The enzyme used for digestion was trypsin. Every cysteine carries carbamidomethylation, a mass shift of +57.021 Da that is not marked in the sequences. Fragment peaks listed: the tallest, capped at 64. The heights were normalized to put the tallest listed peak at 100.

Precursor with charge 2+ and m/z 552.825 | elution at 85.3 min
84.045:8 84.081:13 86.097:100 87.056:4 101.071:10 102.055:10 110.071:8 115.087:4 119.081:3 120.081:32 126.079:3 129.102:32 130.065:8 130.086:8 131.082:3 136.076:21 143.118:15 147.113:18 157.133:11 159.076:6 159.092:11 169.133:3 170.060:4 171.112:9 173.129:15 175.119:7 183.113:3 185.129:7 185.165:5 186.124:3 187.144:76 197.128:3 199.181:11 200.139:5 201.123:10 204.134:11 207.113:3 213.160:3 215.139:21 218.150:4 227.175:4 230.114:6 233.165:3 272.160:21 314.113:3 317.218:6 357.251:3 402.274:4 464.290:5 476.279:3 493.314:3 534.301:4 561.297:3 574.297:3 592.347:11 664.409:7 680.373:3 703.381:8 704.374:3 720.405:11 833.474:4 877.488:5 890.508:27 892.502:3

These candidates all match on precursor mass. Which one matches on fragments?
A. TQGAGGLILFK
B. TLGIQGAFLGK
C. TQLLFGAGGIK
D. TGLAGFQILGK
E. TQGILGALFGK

Answer: B (TLGIQGAFLGK). In terms of matched b and y ions, the counts are 3 for A, 9 for B, 3 for C, 6 for D and 5 for E.

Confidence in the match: near certain
Ions assigned:
- 86.097: imm L/I
- 187.144: a2
- 129.102: y1-H2O
- 120.081: imm F
- 890.508: y9
- 215.139: b2
- 272.160: b3
- 147.113: y1
- 143.118: LG-CO internal
- 84.081: imm K-NH3
- 204.134: y2
- 720.405: y7
- 592.347: y6
- 101.071: imm Q
- 171.112: LG internal
- 703.381: y7-NH3
- 84.045: imm Q-NH3
- 130.086: y1-NH3
- 317.218: y3
- 464.290: y4
- 186.124: y2-H2O
- 197.128: b2-H2O